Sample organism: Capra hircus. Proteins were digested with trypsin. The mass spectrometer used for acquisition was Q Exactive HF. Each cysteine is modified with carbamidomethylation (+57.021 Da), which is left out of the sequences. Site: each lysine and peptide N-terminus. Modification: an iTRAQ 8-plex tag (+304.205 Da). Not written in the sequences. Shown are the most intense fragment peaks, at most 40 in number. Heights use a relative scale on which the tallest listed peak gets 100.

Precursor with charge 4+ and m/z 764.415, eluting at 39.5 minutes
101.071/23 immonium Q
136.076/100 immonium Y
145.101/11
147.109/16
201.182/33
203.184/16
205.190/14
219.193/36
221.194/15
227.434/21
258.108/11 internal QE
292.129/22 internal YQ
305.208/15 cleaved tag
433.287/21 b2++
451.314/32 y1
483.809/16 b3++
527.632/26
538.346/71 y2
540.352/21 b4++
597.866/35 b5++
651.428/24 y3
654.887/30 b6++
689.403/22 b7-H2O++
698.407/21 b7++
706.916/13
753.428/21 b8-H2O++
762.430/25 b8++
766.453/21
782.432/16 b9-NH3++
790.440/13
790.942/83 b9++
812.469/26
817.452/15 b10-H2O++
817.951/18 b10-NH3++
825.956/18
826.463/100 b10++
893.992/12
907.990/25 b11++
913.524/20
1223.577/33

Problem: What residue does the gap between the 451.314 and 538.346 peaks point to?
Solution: Peak-to-peak difference 87.032; matches serine (S), residue mass 87.032.

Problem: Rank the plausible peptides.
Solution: KQTIDNSQGAYQEAFNISK, 99%

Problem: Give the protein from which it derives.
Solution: 14-3-3 domain-containing protein (A0A452DM11), residues 139 to 157.

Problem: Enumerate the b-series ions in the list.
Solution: b2, b3, b4, b5, b6, b7, b8, b9, b10 and b11.

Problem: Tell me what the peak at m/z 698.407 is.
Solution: The peak at m/z 698.407 belongs to b7++, i.e. the first 7 residues (KQTIDNS), charge 2+.

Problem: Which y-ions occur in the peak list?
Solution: y1, y2 and y3.